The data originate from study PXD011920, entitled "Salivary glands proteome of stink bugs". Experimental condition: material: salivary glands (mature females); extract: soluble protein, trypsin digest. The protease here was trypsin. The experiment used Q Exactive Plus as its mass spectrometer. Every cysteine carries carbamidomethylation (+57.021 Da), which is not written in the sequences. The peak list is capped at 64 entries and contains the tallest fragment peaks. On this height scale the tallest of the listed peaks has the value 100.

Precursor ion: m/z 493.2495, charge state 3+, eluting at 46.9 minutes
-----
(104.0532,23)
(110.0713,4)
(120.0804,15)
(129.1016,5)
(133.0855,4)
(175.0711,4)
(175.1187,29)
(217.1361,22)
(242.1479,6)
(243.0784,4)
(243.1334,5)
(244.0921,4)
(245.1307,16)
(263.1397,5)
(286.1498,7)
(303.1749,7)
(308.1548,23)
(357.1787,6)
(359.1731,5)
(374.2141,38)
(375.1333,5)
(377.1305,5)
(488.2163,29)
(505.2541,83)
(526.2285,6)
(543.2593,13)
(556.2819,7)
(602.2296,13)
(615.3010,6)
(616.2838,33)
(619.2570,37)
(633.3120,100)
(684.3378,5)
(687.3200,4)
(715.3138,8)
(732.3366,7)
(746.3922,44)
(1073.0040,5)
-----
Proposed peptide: MLENMLIQMAQR, secure, 99%
Modified residues: none
Error: +1.1 ppm
Matched intensity: 82%
Bonds covered: 9 of 11
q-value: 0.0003
Measured neutral mass: 1476.727 Da
Order not fixed by the main ion series: M1-L2, E3-N4
Fragment matches:
104.0532  imm M
175.1187  y1
217.1361  a2
242.1479  internal IQ
243.1334  internal LE
244.0921  internal EN
245.1307  b2
286.1498  y2-NH3
303.1749  y2
357.1787  internal LEN
359.1731  internal NML
374.2141  y3
375.1333  internal ENM
488.2163  b4
505.2541  y4
602.2296  b5-NH3
616.2838  y5-NH3
619.2570  b5
633.3120  y5
715.3138  b6-NH3
732.3366  b6
746.3922  y6